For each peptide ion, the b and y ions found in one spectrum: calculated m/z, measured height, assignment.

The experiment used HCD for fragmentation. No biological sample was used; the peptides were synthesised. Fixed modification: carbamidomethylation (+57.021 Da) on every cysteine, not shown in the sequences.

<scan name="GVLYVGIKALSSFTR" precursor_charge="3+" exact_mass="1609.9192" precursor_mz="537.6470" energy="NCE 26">
<peak_mz>157.097 175.119 212.121 255.637 270.181 276.167 299.153 355.695 415.760 423.235 433.245 451.279 455.261 507.821 510.267 511.803 532.313 540.314 589.334 589.848 597.299 671.380 702.419 710.383 718.911 727.922 781.420 830.513 901.551 909.515 1014.635 1079.621 1178.689</peak_mz>
<rel>0.217 0.010 0.002 0.007 0.217 0.012 0.013 0.006 0.006 0.028 0.076 0.012 0.061 0.003 0.061 0.032 0.045 0.430 0.007 0.692 0.147 0.749 0.008 0.042 0.017 1.000 0.069 0.003 0.027 0.023 0.005 0.010 0.001</rel>
<annotation>"b2" "y1" "y3^2" "y4^2" "b3" "y2" "y5^2" "y6^2" "b8^2" "y3" "b4" "b9^2" "y8^2" "b10^2" "y4" "y9^2" "b5" "y10^2" "b6" "y11^2" "y5" "y12^2" "b7" "y6" "b14^2" "y13^2" "y7" "b8" "b9" "y8" "b10" "y10" "y11"</annotation>
</scan>

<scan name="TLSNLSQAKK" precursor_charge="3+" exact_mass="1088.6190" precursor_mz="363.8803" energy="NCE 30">
<peak_mz>147.113 215.139 275.208 281.171 337.713 346.245 394.735 438.251 474.303 561.336 674.420</peak_mz>
<rel>0.643 0.405 0.255 0.106 0.129 0.216 0.145 0.482 0.151 1.000 0.596</rel>
<annotation>"y1" "b2" "y2" "y5^2" "y6^2" "y3" "y7^2" "y8^2" "y4" "y5" "y6"</annotation>
</scan>

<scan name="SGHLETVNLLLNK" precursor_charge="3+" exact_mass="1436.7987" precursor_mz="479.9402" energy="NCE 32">
<peak_mz>147.113 261.156 282.120 313.151 374.240 395.204 487.324 524.246 600.408 625.294 714.451 838.405 951.489</peak_mz>
<rel>0.772 0.717 0.324 0.200 1.000 0.312 0.725 0.396 0.445 0.931 0.634 0.287 0.150</rel>
<annotation>"y1" "y2" "b3" "b6^2" "y3" "b4" "y4" "b5" "y5" "b6" "y6" "b8" "b9"</annotation>
</scan>

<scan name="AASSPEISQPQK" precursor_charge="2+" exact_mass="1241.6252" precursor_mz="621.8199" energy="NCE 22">
<peak_mz>143.081 147.113 230.114 317.146 372.224 463.751 500.283 507.267 543.241 550.783 586.301 587.315 656.325 700.399 743.357 829.441 871.416 926.494 1013.526 1100.558</peak_mz>
<rel>0.166 0.088 0.117 0.237 0.357 1.000 0.062 0.308 0.052 0.374 0.094 0.269 0.113 0.086 0.064 0.067 0.138 0.986 0.101 0.146</rel>
<annotation>"b2" "y1" "b3" "b4" "y3" "y8^2" "y4" "y9^2" "b6" "y10^2" "y11^2" "y5" "b7" "y6" "b8" "y7" "b9" "y8" "y9" "y10"</annotation>
</scan>

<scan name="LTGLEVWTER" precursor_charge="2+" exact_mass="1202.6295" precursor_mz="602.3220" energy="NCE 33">
<peak_mz>175.119 215.139 272.160 304.162 385.245 405.209 591.289 690.357 819.400 932.484 989.505 1090.553</peak_mz>
<rel>0.436 0.657 0.246 0.077 0.062 0.225 0.684 0.578 0.874 0.151 1.000 0.342</rel>
<annotation>"y1" "b2" "b3" "y2" "b4" "y3" "y4" "y5" "y6" "y7" "y8" "y9"</annotation>
</scan>

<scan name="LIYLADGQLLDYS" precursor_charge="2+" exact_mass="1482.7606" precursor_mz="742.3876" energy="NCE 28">
<peak_mz>106.050 227.175 269.113 384.140 390.239 497.224 503.323 574.360 610.308 689.387 746.408 874.467 981.452 987.551 1100.635 1215.662</peak_mz>
<rel>0.071 0.511 1.000 0.116 0.620 0.082 0.218 0.286 0.072 0.292 0.088 0.789 0.053 0.748 0.171 0.436</rel>
<annotation>"y1" "b2" "y2" "y3" "b3" "y4" "b4" "b5" "y5" "b6" "b7" "b8" "y9" "b9" "b10" "b11"</annotation>
</scan>

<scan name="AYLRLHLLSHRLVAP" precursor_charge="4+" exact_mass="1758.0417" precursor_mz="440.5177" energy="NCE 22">
<peak_mz>116.071 187.108 235.108 377.722 434.264 454.270 471.293 490.806 491.965 503.314 508.988 524.988 548.667 555.361 563.342 737.444 754.436 779.452 786.978</peak_mz>
<rel>0.314 0.066 0.020 0.044 0.049 0.040 0.010 0.031 0.100 0.022 0.218 0.410 1.000 0.020 0.090 0.015 0.017 0.011 0.030</rel>
<annotation>"y1" "y2" "b2" "b6^2" "b7^2" "b11^3" "y12^3" "b8^2" "b12^3" "y9^2" "y13^3" "b13^3" "b14^3" "y5" "y14^3" "b12^2" "b6" "y7" "b13^2"</annotation>
</scan>

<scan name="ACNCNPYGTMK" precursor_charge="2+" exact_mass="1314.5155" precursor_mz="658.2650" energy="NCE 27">
<peak_mz>147.113 232.075 278.153 346.118 379.201 436.222 485.710 506.149 542.731 599.286 620.192 622.746 696.339 810.381 880.308 970.412 1084.455</peak_mz>
<rel>0.096 0.541 0.136 0.107 0.084 0.196 0.053 0.103 0.081 0.066 0.056 0.267 0.838 0.316 0.049 0.344 1.000</rel>
<annotation>"y1" "b2" "y2" "b3" "y3" "y4" "y8^2" "b4" "y9^2" "y5" "b5" "y10^2" "y6" "y7" "b7" "y8" "y9"</annotation>
</scan>